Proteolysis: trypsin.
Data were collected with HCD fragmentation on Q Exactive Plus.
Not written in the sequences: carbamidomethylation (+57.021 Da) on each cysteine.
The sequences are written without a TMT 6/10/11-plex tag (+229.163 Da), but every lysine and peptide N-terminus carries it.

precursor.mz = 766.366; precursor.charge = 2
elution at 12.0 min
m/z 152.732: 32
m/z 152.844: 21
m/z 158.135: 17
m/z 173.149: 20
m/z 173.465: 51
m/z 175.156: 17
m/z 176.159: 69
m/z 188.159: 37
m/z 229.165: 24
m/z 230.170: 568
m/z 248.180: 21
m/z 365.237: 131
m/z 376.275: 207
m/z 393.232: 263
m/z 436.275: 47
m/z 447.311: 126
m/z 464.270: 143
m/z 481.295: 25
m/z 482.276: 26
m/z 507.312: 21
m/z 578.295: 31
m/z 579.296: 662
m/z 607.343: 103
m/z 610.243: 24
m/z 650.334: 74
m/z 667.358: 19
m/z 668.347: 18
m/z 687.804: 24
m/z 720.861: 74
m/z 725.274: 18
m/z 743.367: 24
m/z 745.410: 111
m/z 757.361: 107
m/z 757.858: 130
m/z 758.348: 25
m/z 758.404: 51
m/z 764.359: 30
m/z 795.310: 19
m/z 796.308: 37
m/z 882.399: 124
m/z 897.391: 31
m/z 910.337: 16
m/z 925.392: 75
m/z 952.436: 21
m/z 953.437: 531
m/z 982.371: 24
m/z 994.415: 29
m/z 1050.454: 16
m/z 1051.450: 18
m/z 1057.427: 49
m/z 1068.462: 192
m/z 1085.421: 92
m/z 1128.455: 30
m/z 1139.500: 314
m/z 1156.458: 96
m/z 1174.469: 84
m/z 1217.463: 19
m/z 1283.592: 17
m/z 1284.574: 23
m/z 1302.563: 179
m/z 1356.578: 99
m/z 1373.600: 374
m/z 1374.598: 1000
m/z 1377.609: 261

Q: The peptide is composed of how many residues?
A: A total of 9 residues.

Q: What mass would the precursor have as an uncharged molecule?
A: 1530.717 Da, i.e. (m/z − 1.00728) × 2.

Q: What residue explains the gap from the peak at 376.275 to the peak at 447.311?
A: For a gap of 71.036, the match is alanine (A), with residue mass 71.037.

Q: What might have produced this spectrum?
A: YADADCCAK
Confidence: 99%

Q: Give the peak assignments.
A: 230.170 -> tag ion; 365.237 -> a1; 376.275 -> y1; 393.232 -> b1; 436.275 -> a2; 447.311 -> y2; 464.270 -> b2; 579.296 -> b3; 607.343 -> y3; 650.334 -> b4; 757.361 -> parent-H2O 2+; 757.858 -> parent-NH3 2+; 882.399 -> y5; 897.391 -> a6; 925.392 -> b6; 953.437 -> y6; 1050.454 -> y7-H2O; 1051.450 -> y7-H2O isotope; 1057.427 -> a7; 1068.462 -> y7; 1085.421 -> b7; 1139.500 -> y8; 1156.458 -> b8

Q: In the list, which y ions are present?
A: y1, y2, y3, y5, y6, y7 and y8.

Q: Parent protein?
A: Uncharacterized protein (CTHT_0069290, G0SHA3, Chaetomium thermophilum), residues 95 to 103.